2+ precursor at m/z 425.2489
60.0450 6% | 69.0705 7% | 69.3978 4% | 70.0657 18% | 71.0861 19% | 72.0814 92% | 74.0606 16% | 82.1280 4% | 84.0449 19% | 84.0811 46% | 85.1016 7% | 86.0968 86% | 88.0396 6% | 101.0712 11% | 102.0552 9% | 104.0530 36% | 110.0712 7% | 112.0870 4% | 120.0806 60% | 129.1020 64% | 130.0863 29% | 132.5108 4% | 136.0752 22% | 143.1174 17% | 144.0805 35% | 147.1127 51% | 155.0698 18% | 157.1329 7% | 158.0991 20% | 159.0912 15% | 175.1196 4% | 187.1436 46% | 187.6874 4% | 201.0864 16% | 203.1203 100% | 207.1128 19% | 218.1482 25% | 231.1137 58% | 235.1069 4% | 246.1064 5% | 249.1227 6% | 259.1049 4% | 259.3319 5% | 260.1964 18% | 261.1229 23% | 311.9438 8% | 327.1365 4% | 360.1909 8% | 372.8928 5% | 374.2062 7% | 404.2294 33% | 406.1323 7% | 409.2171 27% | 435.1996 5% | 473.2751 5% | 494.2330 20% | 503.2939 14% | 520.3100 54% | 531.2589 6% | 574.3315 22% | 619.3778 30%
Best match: MVVPYIK
Match probability: 0.80
Neutral mass: 848.483 Da
Explained peaks:
147.1127,y1
260.1964,y2
520.3100,y4
619.3778,y5
231.1137,b2
129.1020,y1-18
130.0863,y1-17
503.2939,y4-17
409.2171,b4-18
203.1203,a2
261.1229,internal PY
360.1909,internal VPY
374.2062,internal PYI
473.2751,internal VPYI
70.0657,imm. P
72.0814,imm. V
84.0811,imm. K-17
86.0968,imm. L/I
104.0530,imm. M
136.0752,imm. Y

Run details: Sample species: Flavobacterium johnsoniae. Experimental condition: strain: CJ1827 (streptomycin-resistant derivative of ATCC 17061); material: cell lysate; medium: Casitone Yeast Extract (CYE); extract: anti-GFP co-immunoprecipitation after DSSO cross-linking. The peptides result from digestion with trypsin. Instrument: Q Exactive Plus. Peaks come from MaxQuant's processed lists, in which most multiply charged fragments are given as 1+.